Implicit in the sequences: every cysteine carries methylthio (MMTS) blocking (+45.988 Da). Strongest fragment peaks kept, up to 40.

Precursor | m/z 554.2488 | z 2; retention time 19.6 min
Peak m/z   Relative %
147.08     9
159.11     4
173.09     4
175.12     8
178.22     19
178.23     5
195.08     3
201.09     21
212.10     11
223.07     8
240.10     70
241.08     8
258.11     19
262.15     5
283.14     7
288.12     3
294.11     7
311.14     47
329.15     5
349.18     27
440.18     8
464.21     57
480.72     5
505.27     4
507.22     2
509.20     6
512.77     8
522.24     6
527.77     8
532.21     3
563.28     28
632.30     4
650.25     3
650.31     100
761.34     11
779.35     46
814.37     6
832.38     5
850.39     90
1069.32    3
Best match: EQAESVDSSR [99%]
Elemental formula: C42H70N14O21
Calculated mass: 1106.4840 Da
Matched intensity: 83%
Bonds covered: 8 of 9
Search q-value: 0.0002
Protein match: Zinc finger CCCH domain-containing protein 13 (Zc3h13, E9Q784)
Protein positions: 998-1007
Residues the ladder does not order: E1-Q2
Fragment ions:
mz,ion
175.12,y1
262.15,y2
349.18,y3
464.21,y4
563.28,y5
650.31,y6
779.35,y7
850.39,y8
258.11,b2
329.15,b3
632.30,y6-H2O
761.34,y7-H2O
832.38,y8-H2O
480.72,y9-H2O 2+
240.10,b2-H2O
241.08,b2-NH3
311.14,b3-H2O
440.18,b4-H2O
173.09,internal AE-CO
201.09,internal AE
288.12,internal AES

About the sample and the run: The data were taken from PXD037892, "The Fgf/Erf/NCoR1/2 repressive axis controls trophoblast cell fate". This sample is of Mus musculus origin. Sample conditions: strain: TSGFP trophoblast stem cell line; material: trophoblast stem cells; genotype: Tbl1x-3xFlag overexpression; treatment: PD0325901; dose: 3 µM; extract: anti-FLAG co-immunoprecipitation of nuclear extract, on-bead digest; method: Orbitrap Fusion Lumos. Proteolytic enzyme: trypsin. MS/MS fragmentation: HCD.